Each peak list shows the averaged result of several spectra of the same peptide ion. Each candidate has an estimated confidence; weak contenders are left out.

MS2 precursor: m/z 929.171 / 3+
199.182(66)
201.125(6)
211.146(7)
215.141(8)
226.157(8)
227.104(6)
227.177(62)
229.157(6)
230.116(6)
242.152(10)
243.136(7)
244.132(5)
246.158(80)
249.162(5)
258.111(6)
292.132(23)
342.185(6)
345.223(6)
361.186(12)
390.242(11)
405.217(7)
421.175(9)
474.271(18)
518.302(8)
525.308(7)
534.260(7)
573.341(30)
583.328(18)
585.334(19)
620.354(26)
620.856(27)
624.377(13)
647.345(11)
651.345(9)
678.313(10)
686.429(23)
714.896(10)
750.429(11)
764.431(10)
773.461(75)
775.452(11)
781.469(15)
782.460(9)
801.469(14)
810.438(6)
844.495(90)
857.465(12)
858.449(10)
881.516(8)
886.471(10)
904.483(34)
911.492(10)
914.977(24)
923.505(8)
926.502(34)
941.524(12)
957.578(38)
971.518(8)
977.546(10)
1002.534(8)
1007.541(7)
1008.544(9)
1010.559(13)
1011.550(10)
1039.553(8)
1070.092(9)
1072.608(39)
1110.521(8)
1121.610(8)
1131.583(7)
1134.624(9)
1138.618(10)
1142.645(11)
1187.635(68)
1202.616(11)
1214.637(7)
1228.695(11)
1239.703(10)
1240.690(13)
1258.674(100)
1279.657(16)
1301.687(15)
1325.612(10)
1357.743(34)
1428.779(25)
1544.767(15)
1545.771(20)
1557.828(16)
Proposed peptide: ILYQEKEPKVEAVADDLASLVLDAR - confident
PTMs: none | Theoretical neutral mass: 2784.4909 Da | Share of listed intensity explained: 68% | Bond coverage: 19 of 24
Assigned peaks: y2 246.158, y3 361.186, y4 474.271, y5 573.341, y6 686.429, y7 773.461, y8 844.495, y9 957.578, y10 1072.608, y11 1187.635, y12 1258.674, y15 1557.828, y18++ 941.524, y20++ 1070.092, y21++ 1134.624, b2 227.177, b3 390.242, b4 518.302, b5 647.345, b7 904.483, b10 1228.695, b11 1357.743, b12 1428.779, b12++ 714.896, b13++ 764.431, b15++ 857.465, b16++ 914.977, b17++ 971.518, b7-H2O 886.471, a2 199.182, precursor-NH3+++ 923.505, int SL 201.125, int PK 226.157, int EP 227.104, int QE-CO 230.116, int AVA 242.152, int QE 258.111, int YQ 292.132, int LYQ 405.217, int YQE 421.175, int PKVEA 525.308, int LYQE 534.260, int PKVEAV 624.377

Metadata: Organism: Escherichia coli. Which fragmentation method? HCD.